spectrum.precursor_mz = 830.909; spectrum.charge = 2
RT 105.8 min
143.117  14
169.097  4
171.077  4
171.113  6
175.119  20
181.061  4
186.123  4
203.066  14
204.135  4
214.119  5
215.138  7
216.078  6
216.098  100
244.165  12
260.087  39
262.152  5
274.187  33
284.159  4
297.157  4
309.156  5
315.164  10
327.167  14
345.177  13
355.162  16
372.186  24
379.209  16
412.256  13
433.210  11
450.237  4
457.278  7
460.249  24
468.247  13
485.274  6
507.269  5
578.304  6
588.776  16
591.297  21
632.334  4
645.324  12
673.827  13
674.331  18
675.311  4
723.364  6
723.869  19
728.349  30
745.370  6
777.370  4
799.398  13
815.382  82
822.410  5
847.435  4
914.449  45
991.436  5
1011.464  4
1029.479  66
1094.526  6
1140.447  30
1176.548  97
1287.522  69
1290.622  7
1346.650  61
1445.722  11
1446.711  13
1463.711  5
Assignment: TNVGLFDVSHMGEVR
Match probability: 99%
Close rivals: none in contention
Intensity explained: 68%
Taxon: Bdellovibrio bacteriovorus
Measured neutral mass: 1659.803 Da
Residues the ladder does not order: T1-N2, G12-E13
Matched peaks:
143.117  14 internal GL-CO
169.097  4 n/a
171.077  4 n/a
171.113  6 internal GL
175.119  20 y1
181.061  4 n/a
186.123  4 internal NV-CO
203.066  14 n/a
204.135  4 n/a
214.119  5 internal NV
215.138  7 n/a
216.078  6 n/a
216.098  100 b2
244.165  12 n/a
260.087  39 n/a
262.152  5 n/a
274.187  33 y2
284.159  4 n/a
297.157  4 b3-H2O
309.156  5 n/a
315.164  10 b3
327.167  14 n/a
345.177  13 n/a
355.162  16 b4-NH3
372.186  24 b4
379.209  16 n/a
412.256  13 n/a
433.210  11 internal GLFD
450.237  4 n/a
457.278  7 a5
460.249  24 y4
468.247  13 b5-NH3
485.274  6 b5
507.269  5 n/a
578.304  6 n/a
588.776  16 y10++
591.297  21 y5
632.334  4 b6
645.324  12 y11++
673.827  13 y12++
674.331  18 y12++ isotope
675.311  4 n/a
723.364  6 y13++
723.869  19 n/a
728.349  30 y6
745.370  6 n/a
777.370  4 n/a
799.398  13 n/a
815.382  82 y7
822.410  5 n/a
847.435  4 n/a
914.449  45 y8
991.436  5 n/a
1011.464  4 y9-H2O
1029.479  66 y9
1094.526  6 n/a
1140.447  30 n/a
1176.548  97 y10
1287.522  69 n/a
1290.622  7 n/a
1346.650  61 y12
1445.722  11 y13
1446.711  13 n/a
1463.711  5 n/a

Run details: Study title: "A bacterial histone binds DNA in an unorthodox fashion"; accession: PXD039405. The sample: organism: Bdellovibrio bacteriovorus; material: cells; extract: whole cell extract; method: Q Exactive, HCD, 120 min gradient. The peptides result from digestion with trypsin. Peptides were fragmented with HCD.